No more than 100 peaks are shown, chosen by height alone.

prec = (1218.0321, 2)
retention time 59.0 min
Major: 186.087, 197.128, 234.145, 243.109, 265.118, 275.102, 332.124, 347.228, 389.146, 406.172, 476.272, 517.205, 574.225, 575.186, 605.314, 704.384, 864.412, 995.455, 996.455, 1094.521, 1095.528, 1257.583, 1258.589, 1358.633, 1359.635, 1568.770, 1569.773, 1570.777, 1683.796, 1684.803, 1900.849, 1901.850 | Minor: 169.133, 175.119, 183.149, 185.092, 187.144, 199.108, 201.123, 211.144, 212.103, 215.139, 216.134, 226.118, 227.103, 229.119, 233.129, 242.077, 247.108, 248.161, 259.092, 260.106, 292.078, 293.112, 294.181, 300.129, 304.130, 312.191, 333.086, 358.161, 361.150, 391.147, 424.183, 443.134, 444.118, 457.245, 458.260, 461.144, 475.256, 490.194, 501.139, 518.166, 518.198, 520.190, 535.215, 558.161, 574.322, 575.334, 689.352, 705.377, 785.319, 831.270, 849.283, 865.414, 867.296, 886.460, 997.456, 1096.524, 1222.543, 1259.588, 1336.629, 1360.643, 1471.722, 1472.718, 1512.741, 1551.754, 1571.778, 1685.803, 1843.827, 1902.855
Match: EYGGQGC(cam)DPLTYVMC(cam)VEELSK (prob. 99%)
Formula: C103H159N25O37S3
Calculated mass: 2434.0491 Da
Intensity explained: 82%
Bonds covered: 16 of 20
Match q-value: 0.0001
Source protein: Acyl-CoA dehydrogenase, C-terminal domain protein (bcd, C7G575)
Protein's organism: Roseburia intestinalis
Precursor neutral mass: 2434.050 Da
Residues whose order the peaks leave open: E1-Y2, G3-Q5, S20-K21
Identified fragments:
internal-PL-CO 183.15
internal-GQ 186.09
internal-LT-CO 187.14
internal-LT-H2O 197.13
internal-LS 201.12
internal-PL 211.14
internal-LT 215.14
y2-H2O 216.13
internal-VE 229.12
y2 234.15
internal-GGQ 243.11
internal-EE 259.09
internal-C(cam)V 260.11
a2 265.12
b2-H2O 275.10
internal-MC(cam) 292.08
b2 293.11
internal-PLT-H2O 294.18
internal-GGQG 300.13
internal-PLT 312.19
b3-H2O 332.12
internal-GC(cam)D 333.09
y3 347.23
internal-VEE 358.16
b4-H2O 389.15
internal-VMC(cam) 391.15
internal-YGGQ 406.17
y4-H2O 458.26
internal-QGC(cam)D 461.14
internal-PLTY 475.26
y4 476.27
b5-H2O 517.21
internal-MC(cam)VE 520.19
b5 535.22
b6-H2O 574.23
internal-PLTYV 574.32
y5 605.31
y6 704.38
b8-H2O 849.28
y7 864.41
y7 13C 865.41
b8 867.30
y8 995.46
y8 13C 996.46
y8 13C2 997.46
y9 1094.52
y9 13C 1095.53
y9 13C2 1096.52
y10 1257.58
y10 13C 1258.59
y10 13C2 1259.59
y11 1358.63
y11 13C 1359.64
y11 13C2 1360.64
y12 1471.72
y12 13C 1472.72
y13-NH3 1551.75
y13 1568.77
y13 13C 1569.77
y13 13C2 1570.78
y13 13C3 1571.78
y14 1683.80
y14 13C 1684.80
y14 13C2 1685.80
y15 1843.83
y16 1900.85
y16 13C 1901.85
y16 13C2 1902.86

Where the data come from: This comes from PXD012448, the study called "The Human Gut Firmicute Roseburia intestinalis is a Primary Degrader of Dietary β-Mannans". The sample was sourced from Roseburia intestinalis L1-82. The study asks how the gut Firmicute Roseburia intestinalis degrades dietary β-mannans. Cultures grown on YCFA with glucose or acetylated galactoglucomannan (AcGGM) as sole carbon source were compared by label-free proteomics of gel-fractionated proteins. Cleavage enzyme: trypsin. MS instrument: Q Exactive | fragmentation: HCD.